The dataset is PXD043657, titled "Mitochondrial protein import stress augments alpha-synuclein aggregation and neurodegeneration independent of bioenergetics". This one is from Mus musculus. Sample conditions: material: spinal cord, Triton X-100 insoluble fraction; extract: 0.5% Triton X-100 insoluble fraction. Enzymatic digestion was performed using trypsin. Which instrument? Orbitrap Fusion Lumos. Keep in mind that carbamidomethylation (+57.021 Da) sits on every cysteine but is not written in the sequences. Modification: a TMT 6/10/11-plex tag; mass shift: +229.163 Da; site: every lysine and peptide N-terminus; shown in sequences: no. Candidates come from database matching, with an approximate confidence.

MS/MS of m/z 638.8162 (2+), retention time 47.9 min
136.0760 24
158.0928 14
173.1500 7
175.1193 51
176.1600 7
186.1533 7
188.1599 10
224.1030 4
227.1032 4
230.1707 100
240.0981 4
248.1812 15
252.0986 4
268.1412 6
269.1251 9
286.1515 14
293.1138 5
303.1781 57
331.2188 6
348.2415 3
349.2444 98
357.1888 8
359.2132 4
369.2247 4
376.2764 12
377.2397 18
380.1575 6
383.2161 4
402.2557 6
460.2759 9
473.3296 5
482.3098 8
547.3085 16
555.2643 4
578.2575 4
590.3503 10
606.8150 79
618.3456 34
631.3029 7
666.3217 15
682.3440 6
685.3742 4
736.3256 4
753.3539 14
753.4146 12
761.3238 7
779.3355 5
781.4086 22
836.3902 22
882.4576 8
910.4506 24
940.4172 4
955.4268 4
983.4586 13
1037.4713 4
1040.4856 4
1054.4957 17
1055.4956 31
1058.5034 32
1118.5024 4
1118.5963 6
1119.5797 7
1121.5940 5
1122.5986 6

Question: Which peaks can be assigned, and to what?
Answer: imm. Y 136.0760, y_1-NH3 158.0928, y_1 175.1193, cleaved tag 230.1707, y_2-NH3 286.1515, y_2 303.1781, a_1 349.2444, b_1 377.2397, b_2-CH4SO 460.2759, b_3-CH4SO 547.3085, y_4-NH3 578.2575, prec-CH4SO++ 606.8150, b_4-CH4SO 618.3456, y_5 666.3217, b_4 682.3440, y_6-NH3 736.3256, y_6 753.3539, b_5-CH4SO 781.4086, y_7-CH4SO 836.3902, b_6-CH4SO 910.4506

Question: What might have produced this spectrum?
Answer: FM[+15.9949]SAYEQR (secure, 99%)

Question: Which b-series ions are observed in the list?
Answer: b1 and b4.